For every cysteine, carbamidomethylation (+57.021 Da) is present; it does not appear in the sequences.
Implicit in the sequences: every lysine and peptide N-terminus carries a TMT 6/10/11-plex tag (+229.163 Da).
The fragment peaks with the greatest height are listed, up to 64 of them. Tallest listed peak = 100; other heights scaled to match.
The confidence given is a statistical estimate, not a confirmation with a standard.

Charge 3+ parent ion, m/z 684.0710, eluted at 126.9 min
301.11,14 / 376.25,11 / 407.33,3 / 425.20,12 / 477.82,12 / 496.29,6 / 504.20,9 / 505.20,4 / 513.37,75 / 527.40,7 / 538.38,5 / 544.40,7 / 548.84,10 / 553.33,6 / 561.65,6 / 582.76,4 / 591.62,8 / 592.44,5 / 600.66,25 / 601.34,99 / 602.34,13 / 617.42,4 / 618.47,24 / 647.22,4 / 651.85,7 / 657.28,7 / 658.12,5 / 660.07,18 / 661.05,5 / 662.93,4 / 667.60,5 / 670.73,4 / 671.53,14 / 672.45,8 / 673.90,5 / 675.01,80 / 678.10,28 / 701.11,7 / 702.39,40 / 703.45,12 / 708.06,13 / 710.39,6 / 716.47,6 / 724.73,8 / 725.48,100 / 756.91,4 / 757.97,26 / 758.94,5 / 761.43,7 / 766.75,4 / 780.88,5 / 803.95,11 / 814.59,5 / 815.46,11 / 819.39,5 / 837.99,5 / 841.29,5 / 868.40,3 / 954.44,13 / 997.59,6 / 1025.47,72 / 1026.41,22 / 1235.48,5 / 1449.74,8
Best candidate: PQDGDVIAPLITPQK
ID confidence: 99%
Mods: only the fixed ones; Theoretical neutral mass: 2049.1876 Da; Mass error: +1.7 ppm; Bond coverage: 8 of 14; From protein: Deoxynucleoside triphosphate triphosphohydrolase SAMHD1 (SAMHD1, Q9Y3Z3); Residues: 581-595; Precursor neutral mass: 2049.191 Da
Fragment matches: y1+ = 376.25; y3+ = 601.34; y3++ = 301.11; y4+ = 702.39; y5+ = 815.46; y8++ = 548.84; b6+ = 841.29; b7+ = 954.44; b7++ = 477.82; b8+ = 1025.47; b9++ = 561.65; b10+ = 1235.48; b10++ = 618.47; b11++ = 675.01; b12+ = 1449.74; b12++ = 725.48; b14++ = 837.99; b12-H2O++ = 716.47; y2+ or b8-H2O++ = 504.20; b8++ or y7++ = 513.37; parent-H2O+++ = 678.10; y3+ M+1 = 602.34; y4+ M+1 = 703.45; b8+ M+1 = 1026.41

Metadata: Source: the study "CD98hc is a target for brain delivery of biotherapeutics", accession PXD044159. Sample source (organism): Homo sapiens. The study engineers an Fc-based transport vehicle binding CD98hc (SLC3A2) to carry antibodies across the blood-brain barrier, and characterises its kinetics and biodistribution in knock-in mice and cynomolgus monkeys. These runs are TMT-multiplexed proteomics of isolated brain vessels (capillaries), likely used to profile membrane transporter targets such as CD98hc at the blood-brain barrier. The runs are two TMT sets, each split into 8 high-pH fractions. Digestion protease: trypsin. Instrument used: Orbitrap Fusion. Fragmentation used: CID. Fragment masses are of low resolution, good to about 0.5 m/z.